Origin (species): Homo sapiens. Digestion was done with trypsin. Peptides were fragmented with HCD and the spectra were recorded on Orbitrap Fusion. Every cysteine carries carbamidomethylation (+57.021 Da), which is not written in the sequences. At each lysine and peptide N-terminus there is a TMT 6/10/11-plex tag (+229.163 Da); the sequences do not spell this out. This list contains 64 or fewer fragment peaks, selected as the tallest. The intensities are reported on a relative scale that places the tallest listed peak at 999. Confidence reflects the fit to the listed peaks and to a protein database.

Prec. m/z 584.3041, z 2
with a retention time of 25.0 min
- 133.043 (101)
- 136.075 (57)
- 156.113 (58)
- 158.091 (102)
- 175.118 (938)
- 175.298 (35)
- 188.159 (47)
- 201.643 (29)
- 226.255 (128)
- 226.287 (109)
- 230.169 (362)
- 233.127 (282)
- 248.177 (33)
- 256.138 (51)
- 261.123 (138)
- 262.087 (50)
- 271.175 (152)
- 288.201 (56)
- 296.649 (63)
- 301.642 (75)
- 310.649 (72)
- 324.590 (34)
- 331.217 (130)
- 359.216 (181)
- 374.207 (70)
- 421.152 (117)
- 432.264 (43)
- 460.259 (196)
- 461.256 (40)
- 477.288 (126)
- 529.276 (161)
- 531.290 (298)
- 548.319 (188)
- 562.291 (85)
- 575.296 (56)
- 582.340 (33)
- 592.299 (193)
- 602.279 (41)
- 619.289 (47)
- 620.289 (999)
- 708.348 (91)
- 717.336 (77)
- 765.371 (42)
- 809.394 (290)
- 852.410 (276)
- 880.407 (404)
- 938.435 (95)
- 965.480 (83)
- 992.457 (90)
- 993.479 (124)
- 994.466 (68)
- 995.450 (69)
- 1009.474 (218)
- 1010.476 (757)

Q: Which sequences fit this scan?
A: ETCPYIR
Confidence: 99%

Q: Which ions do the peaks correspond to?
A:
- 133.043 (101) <Imm-C(cam)>
- 136.075 (57) <Imm-Y>
- 156.113 (58) <?>
- 158.091 (102) <y1-NH3>
- 175.118 (938) <y1>
- 175.298 (35) <?>
- 188.159 (47) <?>
- 201.643 (29) <?>
- 226.255 (128) <?>
- 226.287 (109) <?>
- 230.169 (362) <intact tag>
- 233.127 (282) <internal PY-CO>
- 248.177 (33) <?>
- 256.138 (51) <?>
- 261.123 (138) <internal PY>
- 262.087 (50) <?>
- 271.175 (152) <y2-NH3>
- 288.201 (56) <y2>
- 296.649 (63) <?>
- 301.642 (75) <?>
- 310.649 (72) <?>
- 324.590 (34) <?>
- 331.217 (130) <a1>
- 359.216 (181) <b1>
- 374.207 (70) <internal PYI>
- 421.152 (117) <internal CPY>
- 432.264 (43) <a2>
- 460.259 (196) <b2>
- 461.256 (40) <?>
- 477.288 (126) <?>
- 529.276 (161) <?>
- 531.290 (298) <y4-NH3>
- 548.319 (188) <y4>
- 562.291 (85) <?>
- 575.296 (56) <parent-H2O++>
- 582.340 (33) <?>
- 592.299 (193) <a3>
- 602.279 (41) <b3-H2O>
- 619.289 (47) <?>
- 620.289 (999) <b3>
- 708.348 (91) <y5>
- 717.336 (77) <b4>
- 765.371 (42) <?>
- 809.394 (290) <y6>
- 852.410 (276) <a5>
- 880.407 (404) <b5>
- 938.435 (95) <?>
- 965.480 (83) <?>
- 992.457 (90) <?>
- 993.479 (124) <b6>
- 994.466 (68) <?>
- 995.450 (69) <?>
- 1009.474 (218) <?>
- 1010.476 (757) <?>

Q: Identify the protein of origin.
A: Membrane cofactor protein (CD46, P15529), residues 97 to 103.

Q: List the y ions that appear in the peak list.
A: y1, y2, y4, y5 and y6.

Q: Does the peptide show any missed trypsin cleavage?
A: Missed cleavages: none.

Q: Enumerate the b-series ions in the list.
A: b1, b2, b3, b4, b5 and b6.